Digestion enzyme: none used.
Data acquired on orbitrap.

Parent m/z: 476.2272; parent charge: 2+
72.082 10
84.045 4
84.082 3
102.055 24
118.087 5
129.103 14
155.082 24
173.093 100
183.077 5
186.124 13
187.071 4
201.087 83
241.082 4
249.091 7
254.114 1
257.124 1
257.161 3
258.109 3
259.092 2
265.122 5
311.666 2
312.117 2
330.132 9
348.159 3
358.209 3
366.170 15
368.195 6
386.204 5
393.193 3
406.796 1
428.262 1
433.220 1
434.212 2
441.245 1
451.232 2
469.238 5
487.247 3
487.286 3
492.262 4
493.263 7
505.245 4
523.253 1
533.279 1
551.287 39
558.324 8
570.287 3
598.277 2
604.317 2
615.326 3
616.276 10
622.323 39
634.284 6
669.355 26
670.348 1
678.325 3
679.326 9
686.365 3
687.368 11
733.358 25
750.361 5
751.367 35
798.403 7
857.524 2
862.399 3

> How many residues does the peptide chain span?
It has 9 residues.

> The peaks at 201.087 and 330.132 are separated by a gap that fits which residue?
Spacing 129.045 -> glutamate (E), residue mass 129.043.

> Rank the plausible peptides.
1) AEEAGKTM(ox)V - very strong

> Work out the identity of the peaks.
* 173.09 = a2
* 201.09 = b2
* 622.32 = y6
* 551.29 = y5
* 751.37 = y7
* 733.36 = y7-H2O
* 102.06 = imm. E
* 366.17 = y3
* 186.12 = GK internal
* 687.37 = y7-CH4SO
* 72.08 = imm. V
* 330.13 = b3
* 558.32 = y6-CH4SO
* 249.09 = TM(ox) internal
* 118.09 = y1
* 183.08 = b2-H2O
* 265.12 = y2
* 386.20 = EAGK internal
* 241.08 = EE-H2O internal
* 84.05 = imm. E-H2O
* 257.16 = AGK internal
* 348.16 = y3-H2O
* 358.21 = AGKT internal
* 487.29 = y5-CH4SO
* 84.08 = imm. K-NH3
* 258.11 = EAG internal
* 862.40 = y8-H2O
* 312.12 = b3-H2O
* 259.09 = EE internal
* 604.32 = y6-H2O
* 311.67 = y6²⁺
* 533.28 = y5-H2O

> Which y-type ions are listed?
y1, y2, y3, y5, y6 and y7.

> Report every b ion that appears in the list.
b2 and b3.

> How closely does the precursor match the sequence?
Calc. m/z 476.2262, error +2.0 ppm.